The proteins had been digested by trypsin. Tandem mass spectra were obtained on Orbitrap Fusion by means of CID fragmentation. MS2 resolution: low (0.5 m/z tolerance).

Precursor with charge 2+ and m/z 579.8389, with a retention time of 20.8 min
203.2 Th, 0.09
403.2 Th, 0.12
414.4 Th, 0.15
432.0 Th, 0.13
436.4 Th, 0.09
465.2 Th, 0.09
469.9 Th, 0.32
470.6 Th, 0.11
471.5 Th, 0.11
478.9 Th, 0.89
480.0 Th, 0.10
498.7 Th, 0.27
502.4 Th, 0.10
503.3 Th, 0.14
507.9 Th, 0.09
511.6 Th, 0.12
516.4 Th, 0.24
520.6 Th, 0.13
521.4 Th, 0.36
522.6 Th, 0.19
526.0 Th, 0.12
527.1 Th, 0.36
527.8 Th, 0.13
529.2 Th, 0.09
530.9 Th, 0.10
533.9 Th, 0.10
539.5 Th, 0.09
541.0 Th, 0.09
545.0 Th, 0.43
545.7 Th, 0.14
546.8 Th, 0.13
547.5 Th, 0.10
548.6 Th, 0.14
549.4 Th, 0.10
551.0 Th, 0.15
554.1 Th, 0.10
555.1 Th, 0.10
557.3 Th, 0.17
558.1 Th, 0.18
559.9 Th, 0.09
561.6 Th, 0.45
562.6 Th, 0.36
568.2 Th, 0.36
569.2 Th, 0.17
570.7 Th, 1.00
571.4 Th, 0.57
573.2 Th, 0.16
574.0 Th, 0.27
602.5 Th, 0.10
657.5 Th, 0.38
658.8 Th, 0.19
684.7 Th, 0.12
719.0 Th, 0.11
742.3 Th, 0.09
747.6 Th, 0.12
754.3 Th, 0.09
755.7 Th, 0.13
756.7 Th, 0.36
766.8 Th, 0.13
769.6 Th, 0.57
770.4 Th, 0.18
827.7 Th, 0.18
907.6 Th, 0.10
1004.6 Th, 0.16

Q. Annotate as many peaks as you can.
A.
- 203.2: b2
- 403.2: b4
- 414.4: y8++
- 478.9: y9++
- 502.4: b5
- 521.4: y5
- 570.7: precursor-H2O++
- 657.5: y6
- 756.7: y7
- 827.7: y8
- 1004.6: b10

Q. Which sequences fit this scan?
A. SDEAVK[+8.0142]PLGVK[+8.0142]
Match confidence: 0.99

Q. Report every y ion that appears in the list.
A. y5, y6, y7, y8 and y9.